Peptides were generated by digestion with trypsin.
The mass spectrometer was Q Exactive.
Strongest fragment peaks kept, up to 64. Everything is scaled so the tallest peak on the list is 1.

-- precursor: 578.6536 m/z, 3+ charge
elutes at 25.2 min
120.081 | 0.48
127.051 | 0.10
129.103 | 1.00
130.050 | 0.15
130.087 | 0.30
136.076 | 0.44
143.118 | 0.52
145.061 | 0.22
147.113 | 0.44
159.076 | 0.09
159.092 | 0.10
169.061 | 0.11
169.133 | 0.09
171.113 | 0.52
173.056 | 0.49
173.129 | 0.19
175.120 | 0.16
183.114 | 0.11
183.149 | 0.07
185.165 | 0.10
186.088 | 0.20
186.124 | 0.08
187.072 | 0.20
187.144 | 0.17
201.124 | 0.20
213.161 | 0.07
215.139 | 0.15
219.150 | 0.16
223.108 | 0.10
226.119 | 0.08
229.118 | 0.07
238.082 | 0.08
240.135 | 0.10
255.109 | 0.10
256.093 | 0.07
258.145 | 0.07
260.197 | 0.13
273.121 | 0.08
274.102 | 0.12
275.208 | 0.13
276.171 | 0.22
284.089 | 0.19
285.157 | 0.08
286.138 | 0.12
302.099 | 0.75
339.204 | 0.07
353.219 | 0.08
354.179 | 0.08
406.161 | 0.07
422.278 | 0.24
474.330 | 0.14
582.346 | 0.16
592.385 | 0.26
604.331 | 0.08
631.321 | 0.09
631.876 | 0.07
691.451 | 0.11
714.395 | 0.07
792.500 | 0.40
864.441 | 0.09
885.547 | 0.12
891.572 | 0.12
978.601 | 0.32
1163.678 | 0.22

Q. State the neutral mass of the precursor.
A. That works out to 1732.939 Da: (m/z − 1.00728) × 3.

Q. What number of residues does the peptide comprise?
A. A total of 17 residues.

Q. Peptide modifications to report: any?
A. None to report.

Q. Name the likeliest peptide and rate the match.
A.
* DGEVAVGQSVTVGIFKK	99%

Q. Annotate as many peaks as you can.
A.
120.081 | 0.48 immonium F
127.051 | 0.10 n/a
129.103 | 1.00 y1-H2O
130.050 | 0.15 n/a
130.087 | 0.30 y1-NH3
136.076 | 0.44 n/a
143.118 | 0.52 internal VA-CO
145.061 | 0.22 a2
147.113 | 0.44 y1
159.076 | 0.09 internal GE-CO
159.092 | 0.10 n/a
169.061 | 0.11 internal GE-H2O
169.133 | 0.09 n/a
171.113 | 0.52 internal VA
173.056 | 0.49 b2
173.129 | 0.19 internal VT-CO
175.120 | 0.16 n/a
183.114 | 0.11 internal VT-H2O
183.149 | 0.07 n/a
185.165 | 0.10 n/a
186.088 | 0.20 internal GQ
186.124 | 0.08 n/a
187.072 | 0.20 internal GE
187.144 | 0.17 n/a
201.124 | 0.20 internal VT
213.161 | 0.07 n/a
215.139 | 0.15 n/a
219.150 | 0.16 n/a
223.108 | 0.10 n/a
226.119 | 0.08 n/a
229.118 | 0.07 internal EV
238.082 | 0.08 n/a
240.135 | 0.10 internal TVG-H2O
255.109 | 0.10 internal GQS-H2O
256.093 | 0.07 n/a
258.145 | 0.07 internal TVG
260.197 | 0.13 n/a
273.121 | 0.08 internal GQS
274.102 | 0.12 a3
275.208 | 0.13 y2
276.171 | 0.22 internal FK
284.089 | 0.19 b3-H2O
285.157 | 0.08 internal VGQ
286.138 | 0.12 internal GEV
302.099 | 0.75 b3
339.204 | 0.07 n/a
353.219 | 0.08 n/a
354.179 | 0.08 n/a
406.161 | 0.07 n/a
422.278 | 0.24 y3
474.330 | 0.14 n/a
582.346 | 0.16 y11++
592.385 | 0.26 y5
604.331 | 0.08 n/a
631.321 | 0.09 n/a
631.876 | 0.07 y12++
691.451 | 0.11 y6
714.395 | 0.07 n/a
792.500 | 0.40 y7
864.441 | 0.09 n/a
885.547 | 0.12 n/a
891.572 | 0.12 y8
978.601 | 0.32 y9
1163.678 | 0.22 y11

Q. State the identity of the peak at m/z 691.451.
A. The m/z 691.451 peak is y6, meaning the last 6 residues (VGIFKK), charge 1+.

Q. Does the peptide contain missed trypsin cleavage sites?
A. Yes; the enzyme missed 1, after K16.

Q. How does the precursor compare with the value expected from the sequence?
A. The calculated m/z equals 578.6526; accordingly, the error equals +1.7 ppm.